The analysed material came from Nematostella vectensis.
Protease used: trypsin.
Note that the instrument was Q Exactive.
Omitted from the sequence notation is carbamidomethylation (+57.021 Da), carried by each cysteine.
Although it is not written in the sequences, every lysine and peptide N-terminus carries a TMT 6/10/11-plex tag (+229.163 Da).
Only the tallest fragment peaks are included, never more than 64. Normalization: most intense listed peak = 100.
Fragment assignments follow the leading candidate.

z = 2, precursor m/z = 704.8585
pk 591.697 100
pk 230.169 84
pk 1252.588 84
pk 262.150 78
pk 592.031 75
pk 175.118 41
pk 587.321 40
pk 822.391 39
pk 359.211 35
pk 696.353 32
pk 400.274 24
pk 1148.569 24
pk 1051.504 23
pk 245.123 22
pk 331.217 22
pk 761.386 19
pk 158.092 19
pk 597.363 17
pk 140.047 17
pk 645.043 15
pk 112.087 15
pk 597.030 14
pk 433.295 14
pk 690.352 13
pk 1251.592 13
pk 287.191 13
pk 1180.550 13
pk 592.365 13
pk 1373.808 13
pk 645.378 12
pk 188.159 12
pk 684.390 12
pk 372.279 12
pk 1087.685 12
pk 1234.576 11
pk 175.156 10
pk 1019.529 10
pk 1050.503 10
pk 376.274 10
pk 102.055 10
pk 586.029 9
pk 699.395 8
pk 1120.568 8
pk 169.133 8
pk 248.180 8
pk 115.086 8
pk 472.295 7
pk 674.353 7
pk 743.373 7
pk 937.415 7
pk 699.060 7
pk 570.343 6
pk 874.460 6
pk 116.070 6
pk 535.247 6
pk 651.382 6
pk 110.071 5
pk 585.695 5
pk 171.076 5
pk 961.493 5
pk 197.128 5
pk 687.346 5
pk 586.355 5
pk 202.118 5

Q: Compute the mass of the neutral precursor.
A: 1407.702 Da, the result of (m/z minus 1.00728) times 2.

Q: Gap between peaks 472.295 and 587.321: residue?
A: Measured gap 115.026 versus residue mass 115.027: a match to aspartate (D).

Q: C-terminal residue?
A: The residue is arginine (R).

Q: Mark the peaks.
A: {"y1": 175.118, "y2": 262.150, "y5": 535.247, "y8": 822.391, "y9": 937.415, "y10": 1050.503, "b1": 359.211, "b2": 472.295, "b3": 587.321, "b4": 674.353, "b5": 761.386, "b6": 874.460, "b7": 961.493, "y1-17": 158.092, "y2-17": 245.123, "b5-18": 743.373, "a1": 331.217, "imm E": 102.055, "imm R-17": 112.087, "whole tag": 230.169}

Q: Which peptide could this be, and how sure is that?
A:
1) ELDSSLSGESR 99%

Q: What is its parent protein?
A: Metalloendopeptidase (NEMVEDRAFT_v1g196089, A7REP8), residues 64 to 74.